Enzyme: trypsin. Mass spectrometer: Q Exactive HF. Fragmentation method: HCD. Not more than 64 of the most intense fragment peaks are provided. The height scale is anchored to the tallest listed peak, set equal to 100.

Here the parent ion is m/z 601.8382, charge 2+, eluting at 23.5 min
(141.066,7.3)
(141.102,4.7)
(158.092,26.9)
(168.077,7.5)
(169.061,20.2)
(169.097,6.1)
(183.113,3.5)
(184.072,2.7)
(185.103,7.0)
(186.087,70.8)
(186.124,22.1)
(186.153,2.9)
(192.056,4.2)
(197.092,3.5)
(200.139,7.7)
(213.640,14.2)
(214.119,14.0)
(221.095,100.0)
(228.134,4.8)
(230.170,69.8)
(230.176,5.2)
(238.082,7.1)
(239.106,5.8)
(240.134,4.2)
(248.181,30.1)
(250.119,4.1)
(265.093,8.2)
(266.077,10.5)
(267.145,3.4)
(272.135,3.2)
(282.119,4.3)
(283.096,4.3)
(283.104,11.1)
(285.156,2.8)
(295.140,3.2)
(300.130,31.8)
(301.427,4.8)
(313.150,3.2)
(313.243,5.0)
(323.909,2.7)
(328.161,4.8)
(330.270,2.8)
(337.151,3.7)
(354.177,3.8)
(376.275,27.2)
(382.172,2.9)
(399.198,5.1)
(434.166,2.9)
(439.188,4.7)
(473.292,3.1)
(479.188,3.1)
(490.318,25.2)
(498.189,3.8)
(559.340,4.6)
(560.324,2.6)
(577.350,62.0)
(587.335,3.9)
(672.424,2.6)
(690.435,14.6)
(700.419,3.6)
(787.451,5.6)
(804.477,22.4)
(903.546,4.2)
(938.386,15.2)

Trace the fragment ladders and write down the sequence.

The precursor is at m/z 601.8382, its charge is 2+, and its neutral mass is 1201.662 Da.

Series: y; read from: C-terminus; start: water plus a proton (19.018):
y1 376.275: +357.257 = K(+229.16)
y2 490.318: +114.043 = N
y3 577.350: +87.032 = S
y4 690.435: +113.085 = L/I
y5 804.477: +114.042 = N
y6 903.546: +99.069 = V
What is left from the last y ion to MH+: 299.12 = a gap that this step does not resolve

b ladder from the N-terminus, baseline proton = 1.007:
b2 186.087: +185.080 = possibly A + N, or G + Q
b3 300.130: +114.043 = N
b4 399.198: +99.068 = V

Result: [gap 185.080]NVNLSNK[TMT6plex], incomplete where a mass is shown. Read L as L or I.

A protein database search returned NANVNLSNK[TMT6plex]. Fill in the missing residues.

185.080 Da is NA, whose residues add up to 185.080.
Its calculated mass is 1201.662 Da, and the precursor gives 1201.662.

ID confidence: very strong
Annotation: a2 158.092; b2-H2O 168.077; b2-NH3 169.061; b2 186.087; int. NV-CO 186.124; int. NL-CO 200.139; int. NV 214.119; int. NL 228.134; whole tag 230.170; a3 272.135; b3-H2O 282.119; b3-NH3 283.104; int. ANV 285.156; b3 300.130; int. NVN 328.161; y1 376.275; b4-NH3 382.172; b4 399.198; y2-NH3 473.292; y2 490.318; y3-H2O 559.340; y3-NH3 560.324; y3 577.350; y4-H2O 672.424; y4 690.435; y5-NH3 787.451; y5 804.477; y6 903.546